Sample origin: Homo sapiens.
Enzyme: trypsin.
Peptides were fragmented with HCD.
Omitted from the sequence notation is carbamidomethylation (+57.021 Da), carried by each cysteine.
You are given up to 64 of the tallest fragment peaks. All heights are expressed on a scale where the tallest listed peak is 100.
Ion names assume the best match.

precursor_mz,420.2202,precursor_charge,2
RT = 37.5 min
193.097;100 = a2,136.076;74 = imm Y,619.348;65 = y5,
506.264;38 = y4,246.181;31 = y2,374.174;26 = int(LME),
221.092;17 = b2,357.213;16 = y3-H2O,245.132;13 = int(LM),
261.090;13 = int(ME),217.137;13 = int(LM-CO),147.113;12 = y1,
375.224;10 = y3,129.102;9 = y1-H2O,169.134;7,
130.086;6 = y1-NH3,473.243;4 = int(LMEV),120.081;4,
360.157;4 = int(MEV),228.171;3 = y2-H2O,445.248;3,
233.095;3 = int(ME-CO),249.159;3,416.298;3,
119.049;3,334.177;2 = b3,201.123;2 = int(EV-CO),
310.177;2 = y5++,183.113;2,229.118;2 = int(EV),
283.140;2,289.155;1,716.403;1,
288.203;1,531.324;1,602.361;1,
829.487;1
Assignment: GYLMEVK [99%]
Theoretical neutral mass: 838.4259 Da
Precursor error: -0.0 ppm
Share of listed intensity explained: 94%
Bonds covered: 5 of 6
Protein: E3 ubiquitin-protein ligase ZNRF4 (ZNRF4, Q8WWF5)
Protein's organism: Homo sapiens
Neutral mass: 838.426 Da